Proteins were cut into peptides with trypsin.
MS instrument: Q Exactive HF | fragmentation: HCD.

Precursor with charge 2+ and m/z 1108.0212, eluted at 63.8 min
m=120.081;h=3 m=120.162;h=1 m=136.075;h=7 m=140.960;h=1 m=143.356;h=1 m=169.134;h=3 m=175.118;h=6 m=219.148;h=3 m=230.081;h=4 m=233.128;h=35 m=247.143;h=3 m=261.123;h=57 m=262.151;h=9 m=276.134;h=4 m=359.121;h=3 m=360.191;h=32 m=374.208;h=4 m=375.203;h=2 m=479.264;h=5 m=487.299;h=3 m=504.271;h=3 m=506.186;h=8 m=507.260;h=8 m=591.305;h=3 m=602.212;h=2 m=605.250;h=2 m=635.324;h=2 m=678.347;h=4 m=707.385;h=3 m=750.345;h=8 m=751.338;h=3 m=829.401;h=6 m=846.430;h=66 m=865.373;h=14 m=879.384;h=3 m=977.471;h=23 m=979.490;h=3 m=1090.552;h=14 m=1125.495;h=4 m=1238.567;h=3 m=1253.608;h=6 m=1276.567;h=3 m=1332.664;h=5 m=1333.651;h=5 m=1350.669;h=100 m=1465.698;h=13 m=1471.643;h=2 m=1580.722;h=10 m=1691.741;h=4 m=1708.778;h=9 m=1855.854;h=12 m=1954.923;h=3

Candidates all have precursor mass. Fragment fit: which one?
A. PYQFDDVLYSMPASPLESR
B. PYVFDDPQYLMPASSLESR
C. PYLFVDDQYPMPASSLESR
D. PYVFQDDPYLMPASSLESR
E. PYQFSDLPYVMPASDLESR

D; PYVFQDDPYLMPASSLESR.

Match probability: 99%
Identified fragments: 120.081 Imm-F, 136.075 Imm-Y, 175.118 y1, 219.148 int VF-28, 233.128 a2, 247.143 int VF, 261.123 b2, 262.151 y2, 276.134 int FQ, 359.121 int QDD, 360.191 b3, 374.208 int PYL, 375.203 int VFQ, 479.264 a4, 504.271 y4, 506.186 int FQDD, 507.260 b4, 591.305 y5, 635.324 b5, 678.347 y6, 750.345 b6, 829.401 y8-17, 846.430 y8, 865.373 b7, 977.471 y9, 1090.552 y10, 1125.495 b9, 1238.567 b10, 1253.608 y11, 1332.664 y12-18, 1333.651 y12-17, 1350.669 y12, 1465.698 y13, 1580.722 y14, 1691.741 y15-17, 1708.778 y15, 1855.854 y16, 1954.923 y17